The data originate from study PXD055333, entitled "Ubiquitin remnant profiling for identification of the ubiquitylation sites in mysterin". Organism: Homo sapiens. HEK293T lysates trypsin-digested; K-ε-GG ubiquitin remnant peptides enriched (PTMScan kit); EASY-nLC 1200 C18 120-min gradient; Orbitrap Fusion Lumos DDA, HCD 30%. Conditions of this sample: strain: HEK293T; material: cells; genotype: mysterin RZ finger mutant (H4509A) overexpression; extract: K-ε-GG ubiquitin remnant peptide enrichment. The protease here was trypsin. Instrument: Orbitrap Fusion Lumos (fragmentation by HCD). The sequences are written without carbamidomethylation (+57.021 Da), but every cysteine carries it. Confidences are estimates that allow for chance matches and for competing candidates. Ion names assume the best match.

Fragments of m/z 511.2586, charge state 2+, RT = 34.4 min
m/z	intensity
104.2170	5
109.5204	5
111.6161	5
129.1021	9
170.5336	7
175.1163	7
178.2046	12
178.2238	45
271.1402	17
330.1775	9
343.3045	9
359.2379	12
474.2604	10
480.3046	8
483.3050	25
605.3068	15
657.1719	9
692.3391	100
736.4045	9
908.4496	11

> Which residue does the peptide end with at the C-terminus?
Arginine (R)

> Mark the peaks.
y1 at 175.12 | y3 at 359.24 | y4 at 474.26 | y5 at 605.31 | y6 at 692.34 | b2 at 330.18

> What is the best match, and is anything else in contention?
SK[+114.0429]SMDAIR
Probability: 0.99
Close rivals: none